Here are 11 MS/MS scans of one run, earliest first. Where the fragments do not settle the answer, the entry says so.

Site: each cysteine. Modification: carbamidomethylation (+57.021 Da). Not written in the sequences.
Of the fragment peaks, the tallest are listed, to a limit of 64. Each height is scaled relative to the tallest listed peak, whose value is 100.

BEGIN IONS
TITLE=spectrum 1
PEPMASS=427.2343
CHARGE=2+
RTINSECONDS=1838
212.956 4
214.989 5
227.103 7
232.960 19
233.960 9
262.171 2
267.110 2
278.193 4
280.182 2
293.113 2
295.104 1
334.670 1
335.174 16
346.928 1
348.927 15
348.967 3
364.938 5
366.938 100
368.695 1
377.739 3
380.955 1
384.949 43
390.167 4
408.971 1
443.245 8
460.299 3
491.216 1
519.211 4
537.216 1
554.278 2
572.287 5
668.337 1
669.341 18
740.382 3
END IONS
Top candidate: LAPEYEK(+4.03)
Certainty: near certain
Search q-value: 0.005
Labelled peaks: 669.34: y5, 335.17: y5²⁺, 443.25: y3, 572.29: y4, 740.38: y6, 262.17: y2-H2O, 554.28: y4-H2O, 280.18: y2

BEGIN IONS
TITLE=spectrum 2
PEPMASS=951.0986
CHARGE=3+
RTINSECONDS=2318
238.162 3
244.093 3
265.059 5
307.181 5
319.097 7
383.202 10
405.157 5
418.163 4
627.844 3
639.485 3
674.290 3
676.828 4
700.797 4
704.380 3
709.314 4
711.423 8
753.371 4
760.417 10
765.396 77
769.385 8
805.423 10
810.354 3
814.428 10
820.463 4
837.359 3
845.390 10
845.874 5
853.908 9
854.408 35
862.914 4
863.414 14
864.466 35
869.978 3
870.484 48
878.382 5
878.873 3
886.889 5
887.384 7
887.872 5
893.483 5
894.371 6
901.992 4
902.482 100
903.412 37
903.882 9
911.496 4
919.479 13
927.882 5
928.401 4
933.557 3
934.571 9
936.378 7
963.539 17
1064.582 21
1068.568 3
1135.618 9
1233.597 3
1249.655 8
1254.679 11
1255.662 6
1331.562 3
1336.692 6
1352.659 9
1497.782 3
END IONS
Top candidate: S(+79.97)PSPGPNHTSNSSNASNATVVPQNSSAR(+6.02)
Certainty: very likely
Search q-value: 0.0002
Labelled peaks: 765.40: y7, 864.47: y8, 1064.58: y10, 963.54: y9, 383.20: y7²⁺, 1135.62: y11, 1249.66: y12, 1336.69: y13, 265.06: b2, 709.31: b15-H3PO4²⁺

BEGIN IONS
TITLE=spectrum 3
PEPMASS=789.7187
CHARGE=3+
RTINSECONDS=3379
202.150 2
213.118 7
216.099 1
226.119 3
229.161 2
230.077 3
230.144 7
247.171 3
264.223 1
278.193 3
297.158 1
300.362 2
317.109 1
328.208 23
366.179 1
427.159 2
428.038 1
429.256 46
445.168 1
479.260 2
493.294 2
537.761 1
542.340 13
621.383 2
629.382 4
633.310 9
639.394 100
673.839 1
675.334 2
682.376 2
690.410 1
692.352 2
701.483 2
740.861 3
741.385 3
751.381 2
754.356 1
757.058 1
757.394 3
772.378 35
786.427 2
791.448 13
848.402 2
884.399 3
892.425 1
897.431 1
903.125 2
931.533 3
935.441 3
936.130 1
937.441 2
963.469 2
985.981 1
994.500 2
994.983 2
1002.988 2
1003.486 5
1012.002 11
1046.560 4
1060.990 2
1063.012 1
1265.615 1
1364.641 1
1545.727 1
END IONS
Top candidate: NK(+4.03)PGPNIES(+79.97)GNEDDDASFK(+4.03)IK(+4.03)
Certainty: very likely
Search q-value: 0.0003
Labelled peaks: 1012.00: y19-H3PO4²⁺, 230.14: b2-NH3, 1003.49: b19-H3PO4²⁺, 1046.56: y9, 757.39: parent-H3PO4³⁺ isotope, 247.17: b2, 931.53: y8, 1060.99: y19²⁺, 701.48: y6, 229.16: b2-H2O, 963.47: y18-H3PO4²⁺, 757.06: parent-H3PO4³⁺, 264.22: y2, 673.84: y12²⁺

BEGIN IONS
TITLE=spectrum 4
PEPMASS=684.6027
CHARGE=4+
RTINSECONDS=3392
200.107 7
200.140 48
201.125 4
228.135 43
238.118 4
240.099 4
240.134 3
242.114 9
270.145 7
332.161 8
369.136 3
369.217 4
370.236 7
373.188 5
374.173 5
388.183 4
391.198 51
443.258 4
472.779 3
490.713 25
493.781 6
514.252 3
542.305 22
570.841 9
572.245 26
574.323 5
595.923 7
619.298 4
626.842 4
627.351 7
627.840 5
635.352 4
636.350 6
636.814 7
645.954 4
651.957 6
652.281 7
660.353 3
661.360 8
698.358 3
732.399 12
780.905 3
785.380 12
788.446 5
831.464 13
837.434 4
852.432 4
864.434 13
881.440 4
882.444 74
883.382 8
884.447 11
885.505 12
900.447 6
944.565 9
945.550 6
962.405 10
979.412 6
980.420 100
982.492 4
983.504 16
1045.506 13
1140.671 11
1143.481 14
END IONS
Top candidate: STAQQELDGK(+4.03)PAS(+79.97)PTPVIVASHTANK(+4.03)
Certainty: toss-up
Close rivals: STAQQELDGK(+4.03)PASPT(+79.97)PVIVASHTANK(+4.03) [long shot]
Labelled peaks, taking the likeliest candidate: 1045.51: b10-NH3, 831.46: y8, 732.40: y7, 1140.67: y11, 570.84: y11²⁺, 242.11: b3-H2O, 661.36: y6, 574.32: y5, 788.45: y16-H3PO4²⁺, 837.43: y16²⁺, 388.18: b4, 472.78: y9²⁺

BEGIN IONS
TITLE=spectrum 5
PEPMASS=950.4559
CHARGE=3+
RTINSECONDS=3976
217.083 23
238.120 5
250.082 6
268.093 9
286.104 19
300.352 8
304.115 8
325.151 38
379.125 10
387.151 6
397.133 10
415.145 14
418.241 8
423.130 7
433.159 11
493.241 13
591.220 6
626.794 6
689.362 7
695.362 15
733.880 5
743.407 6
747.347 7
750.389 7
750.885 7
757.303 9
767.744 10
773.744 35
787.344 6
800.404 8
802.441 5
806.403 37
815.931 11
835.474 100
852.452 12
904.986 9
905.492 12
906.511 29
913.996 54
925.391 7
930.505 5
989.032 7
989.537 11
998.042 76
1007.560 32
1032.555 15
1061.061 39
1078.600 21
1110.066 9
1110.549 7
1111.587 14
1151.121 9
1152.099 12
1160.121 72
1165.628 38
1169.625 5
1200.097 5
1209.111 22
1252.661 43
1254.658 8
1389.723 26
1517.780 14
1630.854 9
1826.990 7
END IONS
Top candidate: ESSEPTGS(+79.97)PAPVIQHSSATAPSNGLSVR(+6.02)
Certainty: near certain
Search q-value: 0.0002
Labelled peaks: 835.47: y8, 998.04: y20²⁺, 1160.12: y24-H3PO4²⁺, 914.00: y18²⁺, 1252.66: y13, 1061.06: y22-H3PO4²⁺, 1165.63: y12, 1007.56: y10, 906.51: y9, 1389.72: y14, 217.08: b2, 1209.11: y24²⁺, 1078.60: y11, 286.10: b3-H2O, 695.36: y14²⁺, 1032.56: y21-H3PO4²⁺, 1111.59: y23-H3PO4²⁺, 415.15: b4-H2O, 1517.78: y15, 905.49: y18-NH3²⁺, 989.54: y20-H2O²⁺ isotope, 815.93: y16²⁺, 433.16: b4, 1630.85: y16, 904.99: y18-H2O²⁺, 757.30: b8-H3PO4, 304.12: b3, 418.24: y8²⁺, 1826.99: y18, 989.03: y20-H2O²⁺, 750.89: y15-NH3²⁺, 750.39: y15-H2O²⁺, 423.13: int PTGS(+79.97), 925.39: b10-H3PO4, 591.22: int PTGS(+79.97)PA, 1200.10: y24-H2O²⁺

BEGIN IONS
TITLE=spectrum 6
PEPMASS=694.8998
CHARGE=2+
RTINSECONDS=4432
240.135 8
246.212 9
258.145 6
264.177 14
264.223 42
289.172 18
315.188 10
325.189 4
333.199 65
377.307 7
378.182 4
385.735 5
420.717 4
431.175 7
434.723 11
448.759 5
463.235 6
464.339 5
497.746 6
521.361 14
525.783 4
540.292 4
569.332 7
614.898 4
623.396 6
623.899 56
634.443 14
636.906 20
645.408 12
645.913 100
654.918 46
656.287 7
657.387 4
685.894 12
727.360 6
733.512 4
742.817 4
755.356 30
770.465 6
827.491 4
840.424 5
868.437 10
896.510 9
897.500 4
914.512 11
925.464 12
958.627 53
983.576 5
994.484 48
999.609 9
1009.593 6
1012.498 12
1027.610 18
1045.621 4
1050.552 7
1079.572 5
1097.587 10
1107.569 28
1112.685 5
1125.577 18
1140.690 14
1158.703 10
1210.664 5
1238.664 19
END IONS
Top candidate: R(+6.02)TS(+79.97)PQVLGSILK(+4.03)
Certainty: near certain
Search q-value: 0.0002
Labelled peaks: 645.91: parent-H3PO4²⁺, 333.20: b3-H3PO4, 958.63: y9, 994.48: b9-H2O, 264.22: y2, 755.36: b6, 1107.57: b10-H2O, 1238.66: b11, 1027.61: b10-H3PO4, 1125.58: b10, 521.36: y5, 634.44: y6, 1140.69: b11-H3PO4, 264.18: b2, 685.89: parent-H2O²⁺, 1012.50: b9, 925.46: b8, 914.51: b9-H3PO4, 434.72: b7²⁺, 1097.59: a10, 868.44: b7, 246.21: y2-H2O, 240.14: int LGS-H2O, 656.29: b5, 377.31: y3, 431.18: b3, 497.75: b9-H2O²⁺, 463.24: b8²⁺, 727.36: a6, 258.15: int LGS, 770.47: b7-H3PO4, 464.34: y4, 1210.66: a11, 385.74: b7-H3PO4²⁺, 733.51: y7, 325.19: int PQV, 827.49: b8-H3PO4, 378.18: b6²⁺

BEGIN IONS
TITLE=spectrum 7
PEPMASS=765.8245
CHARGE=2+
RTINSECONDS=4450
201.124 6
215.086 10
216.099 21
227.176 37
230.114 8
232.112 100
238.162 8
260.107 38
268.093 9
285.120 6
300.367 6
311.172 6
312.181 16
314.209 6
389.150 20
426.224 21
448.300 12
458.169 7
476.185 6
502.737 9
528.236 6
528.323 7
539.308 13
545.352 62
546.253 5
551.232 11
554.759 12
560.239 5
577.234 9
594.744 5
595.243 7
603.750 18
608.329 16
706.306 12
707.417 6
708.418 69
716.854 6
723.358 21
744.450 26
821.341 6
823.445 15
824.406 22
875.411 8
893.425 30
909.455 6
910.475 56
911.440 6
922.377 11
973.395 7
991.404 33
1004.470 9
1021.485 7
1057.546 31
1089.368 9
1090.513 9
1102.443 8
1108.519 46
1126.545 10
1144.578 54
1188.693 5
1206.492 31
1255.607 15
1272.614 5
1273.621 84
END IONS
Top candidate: ILSQS(+79.97)TDS(+79.97)LNMR(+6.02)
Certainty: near certain
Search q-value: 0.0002
Labelled peaks: 227.18: b2, 991.40: y8-H3PO4, 1206.49: y10-H3PO4, 824.41: y7-H3PO4, 723.36: y6-H3PO4, 426.22: y3, 603.75: y10-H3PO4²⁺, 608.33: y5-H3PO4, 312.18: y2, 539.31: y4, 706.31: y5, 922.38: y7, 314.21: b3, 821.34: y6, 560.24: y9-H3PO4²⁺

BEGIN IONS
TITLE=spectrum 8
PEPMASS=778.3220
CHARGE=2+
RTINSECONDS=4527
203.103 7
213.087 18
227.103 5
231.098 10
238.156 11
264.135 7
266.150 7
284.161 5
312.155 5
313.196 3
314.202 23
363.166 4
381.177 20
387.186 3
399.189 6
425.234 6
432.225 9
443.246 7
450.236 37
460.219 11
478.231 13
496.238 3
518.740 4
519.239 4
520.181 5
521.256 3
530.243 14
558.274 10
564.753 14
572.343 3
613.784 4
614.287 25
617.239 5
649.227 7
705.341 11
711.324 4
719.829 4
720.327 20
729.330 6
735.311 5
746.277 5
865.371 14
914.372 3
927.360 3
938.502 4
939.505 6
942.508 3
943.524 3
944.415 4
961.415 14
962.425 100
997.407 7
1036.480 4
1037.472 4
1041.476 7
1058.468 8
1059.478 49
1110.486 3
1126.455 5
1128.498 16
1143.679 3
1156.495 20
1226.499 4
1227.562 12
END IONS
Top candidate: ETVS(+79.97)PPCFDEYK(+4.03)
Certainty: near certain
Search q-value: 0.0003
Labelled peaks: 962.43: y7, 1059.48: y8, 614.29: y10-H3PO4²⁺, 314.20: y2, 213.09: b2-H2O, 1128.50: y9-H3PO4, 530.24: y8²⁺, 865.37: y6, 564.75: y9-H3PO4²⁺, 1227.56: y10-H3PO4, 705.34: y5, 231.10: b2, 558.27: y4, 203.10: a2, 649.23: int PCFDE, 443.25: y3, 1041.48: y8-H2O, 425.23: y3-H2O, 399.19: b4-H3PO4, 729.33: parent-H3PO4²⁺, 312.16: b3-H2O, 617.24: int PPCFD, 944.42: y7-H2O, 496.24: b5-H3PO4

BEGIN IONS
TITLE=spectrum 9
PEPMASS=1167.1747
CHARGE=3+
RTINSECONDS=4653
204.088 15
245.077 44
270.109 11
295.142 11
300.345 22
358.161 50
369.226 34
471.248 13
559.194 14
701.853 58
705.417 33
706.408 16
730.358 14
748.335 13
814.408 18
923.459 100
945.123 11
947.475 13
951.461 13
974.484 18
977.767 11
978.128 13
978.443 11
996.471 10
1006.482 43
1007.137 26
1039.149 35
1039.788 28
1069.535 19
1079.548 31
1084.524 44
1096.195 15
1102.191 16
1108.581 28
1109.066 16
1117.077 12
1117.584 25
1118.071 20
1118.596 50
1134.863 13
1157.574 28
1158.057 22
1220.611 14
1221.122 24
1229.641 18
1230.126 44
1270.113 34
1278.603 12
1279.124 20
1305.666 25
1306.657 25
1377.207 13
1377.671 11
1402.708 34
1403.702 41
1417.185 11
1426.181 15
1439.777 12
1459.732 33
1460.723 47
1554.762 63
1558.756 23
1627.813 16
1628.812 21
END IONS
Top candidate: GTEPS(+79.97)PGGT(+79.97)PQPSRPVS(+79.97)PAGPPEGVPEEAQPPR
Certainty: toss-up
Close rivals: GT(+79.97)EPS(+79.97)PGGTPQPSRPVS(+79.97)PAGPPEGVPEEAQPPR [long shot]; GTEPS(+79.97)PGGT(+79.97)PQPS(+79.97)RPVSPAGPPEGVPEEAQPPR [long shot]
Labelled peaks, taking the likeliest candidate: 923.46: y8, 701.85: y13²⁺, 1460.72: y14 isotope, 1403.70: y13 isotope, 369.23: y3, 1270.11: y24-NH3²⁺, 1402.71: y13, 1459.73: y14, 1079.55: y10, 1305.67: y12, 1117.58: y22-H3PO4²⁺ isotope, 1628.81: y16 isotope, 1229.64: y24-H3PO4²⁺, 814.41: y16²⁺, 1627.81: y16, 730.36: y14²⁺, 1278.60: y24²⁺, 1117.08: y22-H3PO4²⁺, 270.11: b3-H2O

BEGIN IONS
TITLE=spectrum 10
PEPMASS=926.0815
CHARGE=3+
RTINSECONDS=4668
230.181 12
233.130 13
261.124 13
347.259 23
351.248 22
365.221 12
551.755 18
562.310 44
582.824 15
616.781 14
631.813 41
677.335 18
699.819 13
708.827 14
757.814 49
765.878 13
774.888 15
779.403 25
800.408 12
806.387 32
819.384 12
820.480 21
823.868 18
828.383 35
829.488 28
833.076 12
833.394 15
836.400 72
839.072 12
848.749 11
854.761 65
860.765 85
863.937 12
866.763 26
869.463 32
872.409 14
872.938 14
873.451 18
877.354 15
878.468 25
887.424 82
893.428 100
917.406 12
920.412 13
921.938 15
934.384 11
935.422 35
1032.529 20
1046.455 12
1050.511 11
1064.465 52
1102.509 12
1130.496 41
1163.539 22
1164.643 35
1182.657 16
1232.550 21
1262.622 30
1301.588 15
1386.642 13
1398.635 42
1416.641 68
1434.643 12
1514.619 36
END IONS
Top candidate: YPES(+79.97)NR(+6.02)TPVK(+4.03)PSS(+79.97)VEEEDSFFR(+6.02)
Certainty: toss-up
Close rivals: YPESNR(+6.02)T(+79.97)PVK(+4.03)PSS(+79.97)VEEEDSFFR(+6.02) [toss-up]
Labelled peaks, taking the likeliest candidate: 893.43: parent-H3PO4³⁺, 836.40: b7-H3PO4, 1416.64: y12-H3PO4, 1064.47: y8, 757.81: y12²⁺, 562.31: y4, 1130.50: b9, 631.81: b10²⁺, 1514.62: y12, 1164.64: b10-H3PO4, 935.42: y7, 806.39: y6, 1262.62: b10, 1163.54: y9, 1232.55: y10-H3PO4, 1032.53: b9-H3PO4, 677.34: y5, 823.87: y13²⁺, 774.89: y13-H3PO4²⁺, 582.82: b10-H3PO4²⁺, 921.94: y15²⁺, 708.83: y12-H3PO4²⁺, 616.78: y10-H3PO4²⁺, 872.94: y15-H3PO4²⁺, 233.13: a2, 261.12: b2, 920.41: parent-NH3³⁺, 917.41: y7-H2O, 230.18: int K(+4.03)P, 1102.51: b19-H3PO4²⁺, 1046.46: y8-H2O, 934.38: b7

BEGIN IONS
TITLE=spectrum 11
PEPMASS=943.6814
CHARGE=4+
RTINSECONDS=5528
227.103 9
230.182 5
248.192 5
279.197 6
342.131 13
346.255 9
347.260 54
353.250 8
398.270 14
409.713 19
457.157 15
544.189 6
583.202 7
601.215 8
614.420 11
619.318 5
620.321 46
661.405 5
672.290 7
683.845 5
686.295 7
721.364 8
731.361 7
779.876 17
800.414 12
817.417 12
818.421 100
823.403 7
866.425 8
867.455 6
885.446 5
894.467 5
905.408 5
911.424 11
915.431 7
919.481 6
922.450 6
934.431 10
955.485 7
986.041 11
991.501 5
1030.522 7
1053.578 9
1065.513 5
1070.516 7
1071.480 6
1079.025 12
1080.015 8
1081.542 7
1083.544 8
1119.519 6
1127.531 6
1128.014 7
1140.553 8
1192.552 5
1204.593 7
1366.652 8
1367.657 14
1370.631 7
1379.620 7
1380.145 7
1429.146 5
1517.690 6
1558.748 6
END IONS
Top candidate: S(+79.97)K(+4.03)PSS(+79.97)PVVSEK(+4.03)EFNLDDNIPEDDSGVPTPEDAGK(+4.03)
Certainty: long shot
Close rivals: SK(+4.03)PSS(+79.97)PVVS(+79.97)EK(+4.03)EFNLDDNIPEDDSGVPTPEDAGK(+4.03) [long shot]; S(+79.97)K(+4.03)PSSPVVS(+79.97)EK(+4.03)EFNLDDNIPEDDSGVPTPEDAGK(+4.03) [long shot]; SK(+4.03)PS(+79.97)S(+79.97)PVVSEK(+4.03)EFNLDDNIPEDDSGVPTPEDAGK(+4.03) [long shot]
Labelled peaks, taking the likeliest candidate: 818.42: y8, 620.32: y6, 409.71: y8²⁺, 457.16: int PEDD, 342.13: int PED, 800.41: y8-H2O, 1079.03: b19-H3PO4²⁺, 721.36: y7, 601.22: int PEDDSG, 1128.01: b19²⁺, 279.20: y3, 544.19: int PEDDS, 1517.69: y15, 1071.48: b18²⁺

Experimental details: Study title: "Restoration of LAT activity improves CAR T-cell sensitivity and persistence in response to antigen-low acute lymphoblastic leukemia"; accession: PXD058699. The sample material stems from Homo sapiens. Recorded for this sample: strain: Jurkat (CD22BBz CAR clone) co-incubated with NALM6; material: cells; time: 15 min co-incubation; extract: phosphopeptides (TiO2 and Fe-NTA enrichment); fraction: high pH fraction 11. enzyme=trypsin. The instrument was Q Exactive HF-X, and the fragmentation method was HCD.